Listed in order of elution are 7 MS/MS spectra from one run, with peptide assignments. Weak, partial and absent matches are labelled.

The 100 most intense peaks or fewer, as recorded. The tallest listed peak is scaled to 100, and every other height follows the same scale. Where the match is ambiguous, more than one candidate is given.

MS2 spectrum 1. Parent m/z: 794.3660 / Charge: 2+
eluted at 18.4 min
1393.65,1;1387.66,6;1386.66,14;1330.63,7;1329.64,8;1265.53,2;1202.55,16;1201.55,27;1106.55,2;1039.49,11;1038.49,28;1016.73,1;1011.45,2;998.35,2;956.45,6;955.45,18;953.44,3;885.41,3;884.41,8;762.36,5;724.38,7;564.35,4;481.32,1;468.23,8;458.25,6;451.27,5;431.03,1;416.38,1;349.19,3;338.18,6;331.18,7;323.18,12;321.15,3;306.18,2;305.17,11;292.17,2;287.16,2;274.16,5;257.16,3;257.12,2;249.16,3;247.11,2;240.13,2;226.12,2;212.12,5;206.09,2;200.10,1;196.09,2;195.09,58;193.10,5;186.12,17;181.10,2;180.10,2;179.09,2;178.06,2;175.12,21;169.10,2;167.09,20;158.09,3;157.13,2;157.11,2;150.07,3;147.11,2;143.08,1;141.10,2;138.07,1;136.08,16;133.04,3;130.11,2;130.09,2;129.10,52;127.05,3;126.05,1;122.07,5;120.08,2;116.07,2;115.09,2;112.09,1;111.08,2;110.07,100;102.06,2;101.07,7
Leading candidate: HGKYM(ox)AC(cam)C(cam)LLYR
Confidence: high
Ions assigned: {"175.12": "y(1)", "338.18": "y(2)", "451.27": "y(3)", "564.35": "y(4)", "724.38": "y(5)", "884.41": "y(6)", "955.45": "y(7)", "1393.65": "y(10)", "195.09": "b(2)", "323.18": "b(3)", "157.11": "y(1)-H2O", "158.09": "y(1)-NH3", "321.15": "y(2)-NH3", "1038.49": "y(8)-CH4SO", "1201.55": "y(9)-CH4SO", "1329.64": "y(10)-CH4SO", "1386.66": "y(11)-CH4SO", "305.17": "b(3)-H2O", "468.23": "b(4)-H2O", "167.09": "a(2)", "186.12": "internal-GK", "292.17": "internal-KY", "349.19": "internal-GKY", "110.07": "immonium H", "112.09": "immonium R-NH3", "133.04": "immonium C(cam)", "136.08": "immonium Y", "111.08": "immonium H isotope", "196.09": "b(2) isotope", "306.18": "b(3)-H2O isotope", "885.41": "y(6) isotope", "956.45": "y(7) isotope", "1039.49": "y(8)-CH4SO isotope", "1202.55": "y(9)-CH4SO isotope", "1330.63": "y(10)-CH4SO isotope"}

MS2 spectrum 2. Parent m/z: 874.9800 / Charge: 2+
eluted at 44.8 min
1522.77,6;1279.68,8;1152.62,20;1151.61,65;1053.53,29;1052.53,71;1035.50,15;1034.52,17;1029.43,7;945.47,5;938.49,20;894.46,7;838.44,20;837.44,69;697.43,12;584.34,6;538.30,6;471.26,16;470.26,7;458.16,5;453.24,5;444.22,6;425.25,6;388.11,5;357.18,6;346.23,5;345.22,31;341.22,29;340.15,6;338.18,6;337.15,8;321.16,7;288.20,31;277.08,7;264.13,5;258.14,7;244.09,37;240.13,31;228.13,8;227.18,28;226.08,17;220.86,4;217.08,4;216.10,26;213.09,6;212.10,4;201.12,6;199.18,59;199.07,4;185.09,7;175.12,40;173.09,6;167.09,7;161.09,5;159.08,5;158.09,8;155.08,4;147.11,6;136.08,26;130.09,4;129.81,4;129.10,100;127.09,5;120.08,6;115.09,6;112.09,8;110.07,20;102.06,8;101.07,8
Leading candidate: ILNEKVNTPTTTVYR
Confidence: high
Ions assigned: {"175.12": "y(1)", "338.18": "y(2)", "538.30": "y(4)", "837.44": "y(7)", "938.49": "y(8)", "1052.53": "y(9)", "1151.61": "y(10)", "1279.68": "y(11)", "1522.77": "y(13)", "227.18": "b(2)", "341.22": "b(3)", "470.26": "b(4)", "697.43": "b(6)", "158.09": "y(1)-NH3", "321.16": "y(2)-NH3", "1034.52": "y(9)-H2O", "1035.50": "y(9)-NH3", "453.24": "b(4)-NH3", "199.18": "a(2)", "201.12": "internal-TV", "216.10": "internal-NT", "226.08": "internal-NE-H2O", "228.13": "internal-LN", "240.13": "internal-EK-H2O", "244.09": "internal-NE", "258.14": "internal-EK", "357.18": "internal-LNE", "471.26": "internal-NEKV", "102.06": "immonium E", "112.09": "immonium R-NH3", "136.08": "immonium Y", "838.44": "y(7) isotope", "1053.53": "y(9) isotope", "1152.62": "y(10) isotope"}

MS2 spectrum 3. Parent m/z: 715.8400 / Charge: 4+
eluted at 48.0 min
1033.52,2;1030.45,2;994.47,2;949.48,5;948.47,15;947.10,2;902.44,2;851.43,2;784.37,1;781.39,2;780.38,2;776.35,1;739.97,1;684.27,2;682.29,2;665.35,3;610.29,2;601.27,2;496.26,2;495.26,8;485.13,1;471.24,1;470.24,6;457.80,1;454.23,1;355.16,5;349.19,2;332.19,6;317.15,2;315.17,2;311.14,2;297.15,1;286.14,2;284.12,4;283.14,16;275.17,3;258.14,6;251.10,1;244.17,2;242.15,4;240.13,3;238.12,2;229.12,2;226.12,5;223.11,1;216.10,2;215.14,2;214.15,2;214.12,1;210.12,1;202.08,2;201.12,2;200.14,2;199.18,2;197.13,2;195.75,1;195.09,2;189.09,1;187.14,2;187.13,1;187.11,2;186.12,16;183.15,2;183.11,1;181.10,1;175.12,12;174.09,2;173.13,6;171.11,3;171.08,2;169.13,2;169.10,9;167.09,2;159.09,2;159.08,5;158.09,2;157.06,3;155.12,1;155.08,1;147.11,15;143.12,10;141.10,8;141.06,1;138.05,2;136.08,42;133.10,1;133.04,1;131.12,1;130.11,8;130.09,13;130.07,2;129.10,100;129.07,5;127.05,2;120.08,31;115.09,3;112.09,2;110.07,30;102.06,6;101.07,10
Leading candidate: FYGKNSSYVHGGLDSN(deam)GKPADAVYGQK
Confidence: fairly high
Ions assigned: {"147.11": "y(1)", "275.17": "y(2)", "332.19": "y(3)", "495.26": "y(4)", "665.35": "y(6)", "780.38": "y(7)", "851.43": "y(8)", "948.47": "y(9)", "311.14": "b(2)", "610.29": "b(5)", "784.37": "b(7)", "129.10": "y(1)-H2O", "130.09": "y(1)-NH3", "258.14": "y(2)-NH3", "315.17": "y(3)-NH3", "283.14": "a(2)", "284.12": "internal-PAD", "286.14": "internal-GLD", "349.19": "internal-YGK", "355.16": "internal-PADA", "454.23": "internal-PADAV", "101.07": "immonium Q", "110.07": "immonium H", "120.08": "immonium F", "136.08": "immonium Y", "130.11": "y(1)-H2O isotope", "496.26": "y(4) isotope", "781.39": "y(7) isotope", "949.48": "y(9) isotope"}

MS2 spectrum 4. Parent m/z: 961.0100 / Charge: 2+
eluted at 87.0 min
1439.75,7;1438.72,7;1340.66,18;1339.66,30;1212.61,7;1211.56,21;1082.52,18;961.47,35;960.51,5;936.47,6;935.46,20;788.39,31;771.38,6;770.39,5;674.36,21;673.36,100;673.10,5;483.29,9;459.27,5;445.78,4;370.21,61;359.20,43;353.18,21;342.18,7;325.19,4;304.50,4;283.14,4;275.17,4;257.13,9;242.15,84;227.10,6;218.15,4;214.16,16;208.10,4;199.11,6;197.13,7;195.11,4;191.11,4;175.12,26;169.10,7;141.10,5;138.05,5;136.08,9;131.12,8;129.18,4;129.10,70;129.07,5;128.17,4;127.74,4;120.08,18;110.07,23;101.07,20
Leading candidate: IQQLVKEFFN(deam)GKEPSR
Confidence: high
Ions assigned: {"175.12": "y(1)", "359.20": "y(3)", "673.36": "y(6)", "788.39": "y(7)", "935.46": "y(8)", "1082.52": "y(9)", "1211.56": "y(10)", "1339.66": "y(11)", "1438.72": "y(12)", "242.15": "b(2)", "370.21": "b(3)", "483.29": "b(4)", "342.18": "y(3)-NH3", "353.18": "b(3)-NH3", "214.16": "a(2)", "199.11": "internal-EP-CO", "227.10": "internal-EP", "257.13": "internal-QQ", "101.07": "immonium Q", "120.08": "immonium F", "674.36": "y(6) isotope", "936.47": "y(8) isotope", "1340.66": "y(11) isotope"}

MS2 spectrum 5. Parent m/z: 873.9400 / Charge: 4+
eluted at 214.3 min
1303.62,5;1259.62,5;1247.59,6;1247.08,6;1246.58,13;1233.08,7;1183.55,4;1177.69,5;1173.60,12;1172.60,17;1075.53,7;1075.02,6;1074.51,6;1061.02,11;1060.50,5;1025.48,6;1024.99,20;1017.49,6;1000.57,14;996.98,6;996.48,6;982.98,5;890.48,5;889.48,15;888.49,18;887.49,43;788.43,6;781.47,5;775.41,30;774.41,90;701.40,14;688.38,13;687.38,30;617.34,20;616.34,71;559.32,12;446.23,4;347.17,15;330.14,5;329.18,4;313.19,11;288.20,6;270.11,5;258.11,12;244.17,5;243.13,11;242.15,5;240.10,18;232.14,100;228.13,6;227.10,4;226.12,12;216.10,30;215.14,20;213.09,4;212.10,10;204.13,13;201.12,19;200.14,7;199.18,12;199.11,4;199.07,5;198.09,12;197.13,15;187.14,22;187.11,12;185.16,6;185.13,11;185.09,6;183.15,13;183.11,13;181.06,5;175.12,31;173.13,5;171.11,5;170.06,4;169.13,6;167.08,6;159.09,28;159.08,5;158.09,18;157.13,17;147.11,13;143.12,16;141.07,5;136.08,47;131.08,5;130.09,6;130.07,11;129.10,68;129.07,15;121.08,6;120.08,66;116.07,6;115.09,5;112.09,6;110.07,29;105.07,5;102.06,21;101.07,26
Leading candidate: ELNDIRFEFTPGRDTAEGVSQELISAGLVDGR picked at isotope +1
Confidence: fairly high
Ions assigned: {"175.12": "y(1)", "232.14": "y(2)", "347.17": "y(3)", "446.23": "y(4)", "559.32": "y(5)", "616.34": "y(6)", "687.38": "y(7)", "774.41": "y(8)", "887.49": "y(9)", "1000.57": "y(10)", "243.13": "b(2)", "1017.49": "b(8)", "996.48": "b(17)^2+", "1024.99": "b(18)^2+", "1074.51": "b(19)^2+", "1246.58": "b(22)^2+", "158.09": "y(1)-NH3", "330.14": "y(3)-NH3", "102.06": "a(1)", "215.14": "a(2)", "329.18": "a(3)", "129.07": "internal-AG", "131.08": "internal-SA-CO", "141.07": "internal-SA-H2O", "143.12": "internal-GL-CO", "159.08": "internal-SA", "171.11": "internal-GL", "173.13": "internal-IS-CO", "183.11": "internal-IS-H2O", "187.11": "internal-VS", "198.09": "internal-SQ-H2O", "199.11": "internal-TP", "200.14": "internal-LN-CO", "201.12": "internal-IS", "216.10": "internal-SQ", "228.13": "internal-LN", "240.10": "internal-QE-H2O", "242.15": "internal-AGL", "258.11": "internal-QE", "101.07": "immonium Q", "112.09": "immonium R-NH3", "120.08": "immonium F", "121.08": "immonium F isotope", "617.34": "y(6) isotope", "688.38": "y(7) isotope", "775.41": "y(8) isotope", "996.98": "b(17)^2+ isotope", "1025.48": "b(18)^2+ isotope", "1075.02": "b(19)^2+ isotope", "1247.08": "b(22)^2+ isotope", "1247.59": "b(22)^2+ 2nd isotope"}

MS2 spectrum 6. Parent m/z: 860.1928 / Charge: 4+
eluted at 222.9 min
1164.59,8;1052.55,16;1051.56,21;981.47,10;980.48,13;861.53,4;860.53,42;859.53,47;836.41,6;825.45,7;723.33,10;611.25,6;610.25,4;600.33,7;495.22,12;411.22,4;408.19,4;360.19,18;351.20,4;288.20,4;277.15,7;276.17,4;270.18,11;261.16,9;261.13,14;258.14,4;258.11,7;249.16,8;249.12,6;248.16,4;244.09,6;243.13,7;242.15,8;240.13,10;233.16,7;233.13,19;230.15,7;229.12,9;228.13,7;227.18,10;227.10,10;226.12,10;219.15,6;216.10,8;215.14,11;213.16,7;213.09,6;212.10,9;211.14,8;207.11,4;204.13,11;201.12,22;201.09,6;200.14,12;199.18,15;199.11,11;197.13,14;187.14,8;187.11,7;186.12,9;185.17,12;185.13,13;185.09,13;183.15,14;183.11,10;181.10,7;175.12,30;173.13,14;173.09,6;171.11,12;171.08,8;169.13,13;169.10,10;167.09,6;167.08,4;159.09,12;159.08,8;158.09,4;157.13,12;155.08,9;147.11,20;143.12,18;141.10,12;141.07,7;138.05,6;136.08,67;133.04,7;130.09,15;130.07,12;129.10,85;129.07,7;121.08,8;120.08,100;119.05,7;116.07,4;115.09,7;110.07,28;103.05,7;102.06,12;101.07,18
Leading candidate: M(ox)LVELSKAQDIEAGDGTTSVVIIAGSLLDSC(cam)TK
Confidence: fairly high
Ions assigned: {"147.11": "y(1)", "248.16": "y(2)", "408.19": "y(3)", "495.22": "y(4)", "610.25": "y(5)", "723.33": "y(6)", "836.41": "y(7)", "980.48": "y(9)", "1164.59": "y(11)", "261.13": "b(2)", "360.19": "b(3)", "129.10": "y(1)-H2O", "130.09": "y(1)-NH3", "230.15": "y(2)-H2O", "116.07": "y(2)-NH3^2+", "197.13": "b(2)-CH4SO", "233.13": "a(2)", "101.07": "immonium Q", "102.06": "immonium E", "133.04": "immonium C(cam)"}

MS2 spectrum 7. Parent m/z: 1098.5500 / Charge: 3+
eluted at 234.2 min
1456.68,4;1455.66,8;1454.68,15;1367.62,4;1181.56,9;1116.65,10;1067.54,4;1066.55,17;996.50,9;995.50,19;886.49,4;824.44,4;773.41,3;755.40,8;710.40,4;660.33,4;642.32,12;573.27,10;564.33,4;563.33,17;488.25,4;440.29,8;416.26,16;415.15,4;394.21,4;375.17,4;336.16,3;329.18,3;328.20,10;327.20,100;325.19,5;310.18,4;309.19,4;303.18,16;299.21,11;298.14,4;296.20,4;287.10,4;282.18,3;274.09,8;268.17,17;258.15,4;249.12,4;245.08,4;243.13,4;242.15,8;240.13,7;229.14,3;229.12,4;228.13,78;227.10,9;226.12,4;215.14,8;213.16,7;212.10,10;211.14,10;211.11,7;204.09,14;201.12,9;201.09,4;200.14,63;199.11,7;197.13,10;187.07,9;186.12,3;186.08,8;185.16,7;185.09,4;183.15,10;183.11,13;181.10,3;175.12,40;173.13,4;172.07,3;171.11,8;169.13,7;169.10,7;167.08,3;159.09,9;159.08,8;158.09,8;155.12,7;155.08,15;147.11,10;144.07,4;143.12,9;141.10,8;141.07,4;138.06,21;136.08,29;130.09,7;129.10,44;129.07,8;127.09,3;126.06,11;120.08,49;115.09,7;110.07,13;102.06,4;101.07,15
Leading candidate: NLVLPGIGSFTIIDGN(deam)QVSGEDAGNNFFLQR
Confidence: low
Alternative assignments: NLVLPGIGSFTIIDGNQ(deam)VSGEDAGNNFFLQR [very low]
The fragments leave the site open.
Ions assigned under the best match: {"175.12": "y(1)", "303.18": "y(2)", "416.26": "y(3)", "563.33": "y(4)", "710.40": "y(5)", "824.44": "y(6)", "995.50": "y(8)", "1066.55": "y(9)", "1181.56": "y(10)", "1367.62": "y(12)", "1454.68": "y(13)", "228.13": "b(2)", "327.20": "b(3)", "440.29": "b(4)", "158.09": "y(1)-NH3", "211.11": "b(2)-NH3", "309.19": "b(3)-H2O", "310.18": "b(3)-NH3", "200.14": "a(2)", "299.21": "a(3)", "127.09": "internal-PG-CO", "129.07": "internal-AG", "143.12": "internal-GI-CO", "155.08": "internal-PG", "159.08": "internal-GE-CO", "171.11": "internal-GI", "172.07": "internal-GN", "183.15": "internal-LP-CO", "185.16": "internal-LV-CO", "187.07": "internal-GE", "197.13": "internal-TI-H2O", "201.12": "internal-ID-CO", "211.14": "internal-LP", "213.16": "internal-LV", "215.14": "internal-TI", "229.12": "internal-ID", "240.13": "internal-IGS-H2O", "242.15": "internal-LQ", "245.08": "internal-ED", "249.12": "internal-FT", "258.15": "internal-IGS", "268.17": "internal-LPG", "325.19": "internal-PGIG", "336.16": "internal-SFT", "101.07": "immonium Q", "102.06": "immonium E", "120.08": "immonium F", "229.14": "b(2) isotope", "328.20": "b(3) isotope", "564.33": "y(4) isotope", "996.50": "y(8) isotope"}

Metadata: The sample was prepared from Homo sapiens. Cells fractionated into secreted, cytoplasmic and nuclear proteins; cytoplasmic proteins digested for data-dependent bottom-up LC-MS/MS on a Q Exactive Orbitrap; MaxQuant label-free quantification. Sample details: strain: HUVEC (primary human umbilical vein endothelial cells); material: endothelial cells; extract: cytoplasmic protein fraction; treatment: untreated control; method: Q Exactive, data-dependent acquisition, label-free. Digestion was done with trypsin. Fragmentation used: HCD.